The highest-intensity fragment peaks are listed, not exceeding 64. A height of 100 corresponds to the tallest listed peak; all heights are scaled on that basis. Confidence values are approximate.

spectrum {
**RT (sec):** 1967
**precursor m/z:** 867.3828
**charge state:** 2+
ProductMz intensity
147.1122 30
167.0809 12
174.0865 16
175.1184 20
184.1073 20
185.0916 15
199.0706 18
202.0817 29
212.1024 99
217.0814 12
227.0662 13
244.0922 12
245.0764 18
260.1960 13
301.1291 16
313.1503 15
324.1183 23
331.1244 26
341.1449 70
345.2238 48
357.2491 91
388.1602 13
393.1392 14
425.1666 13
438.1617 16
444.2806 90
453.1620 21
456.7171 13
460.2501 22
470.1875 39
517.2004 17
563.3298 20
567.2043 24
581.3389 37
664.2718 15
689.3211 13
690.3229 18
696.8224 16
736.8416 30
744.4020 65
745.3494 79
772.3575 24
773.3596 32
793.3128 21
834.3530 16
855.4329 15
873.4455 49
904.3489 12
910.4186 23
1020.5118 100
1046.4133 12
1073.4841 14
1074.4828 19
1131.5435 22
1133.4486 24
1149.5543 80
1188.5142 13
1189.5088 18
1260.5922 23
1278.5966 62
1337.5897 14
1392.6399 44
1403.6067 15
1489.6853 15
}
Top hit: EDPNEEFEYHSPLK (confidence 0.99)
Chemical formula: C77H108N18O28
Share of listed intensity explained: 70%
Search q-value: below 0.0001
Protein's organism: Flavobacterium johnsoniae
Residues whose order the peaks leave open: E1-D2
Annotation: y8 = 1020.51; internal PN = 212.10; y3 = 357.25; y4 = 444.28; y9 = 1149.55; y12²⁺ = 745.35; internal PNE = 341.14; y6 = 744.40; y10 = 1278.60; y7 = 873.45; y11 = 1392.64; internal PNEE = 470.19; y5 = 581.34; y12-NH3²⁺ = 736.84; y1 = 147.11; b5-H2O = 567.20; b3-H2O = 324.12; y10-H2O = 1260.59; y9-H2O = 1131.54; internal PN-CO = 184.11; y5-H2O = 563.33; b2 = 245.08; internal EYHS = 517.20; internal YH = 301.13; b4-H2O = 438.16; y11²⁺ = 696.82; y12 = 1489.69; y7-H2O = 855.43; internal SP = 185.09; b2-H2O = 227.07; y2 = 260.20; internal YHS = 388.16; internal SP-H2O = 167.08; a2 = 217.08; internal NE = 244.09

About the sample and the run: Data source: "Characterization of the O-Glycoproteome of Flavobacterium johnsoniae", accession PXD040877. Species of origin: Flavobacterium johnsoniae UW101. Sample conditions: strain: UW101; extract: SDS-PAGE gel bands, trypsin digest. Digestion: trypsin. Which instrument? Orbitrap Fusion Lumos.